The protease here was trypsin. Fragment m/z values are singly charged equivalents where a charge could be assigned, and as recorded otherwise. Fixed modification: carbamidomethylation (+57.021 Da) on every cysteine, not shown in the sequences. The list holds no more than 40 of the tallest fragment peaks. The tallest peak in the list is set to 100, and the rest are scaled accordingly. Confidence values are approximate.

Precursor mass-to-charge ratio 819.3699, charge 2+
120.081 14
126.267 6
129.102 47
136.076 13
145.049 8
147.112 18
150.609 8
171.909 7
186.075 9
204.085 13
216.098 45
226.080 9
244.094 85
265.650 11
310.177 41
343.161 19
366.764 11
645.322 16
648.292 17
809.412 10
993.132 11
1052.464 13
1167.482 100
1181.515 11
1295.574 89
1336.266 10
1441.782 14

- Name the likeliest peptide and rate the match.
  NEVKDDEYTSFYK
Conf.: near certain

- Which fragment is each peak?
  120.081: F immonium, 129.102: y1-H2O, 136.076: Y immonium, 147.112: y1, 216.098: a2, 226.080: b2-H2O, 244.094: b2, 310.177: y2, 343.161: b3, 645.322: y5, 648.292: y10^2, 1052.464: y8, 1167.482: y9, 1181.515: b10, 1295.574: y10

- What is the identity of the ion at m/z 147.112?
  The ion y1 accounts for m/z 147.112: the last residue (K), charge 1+.

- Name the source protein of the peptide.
  Endoplasmin (LOC113506484, A0A7E5WWA9, Trichoplusia ni), residues 346 to 358.

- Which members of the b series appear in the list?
  b2, b3 and b10.

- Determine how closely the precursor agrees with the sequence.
  Theoretical m/z 819.3701; mass error -0.3 ppm.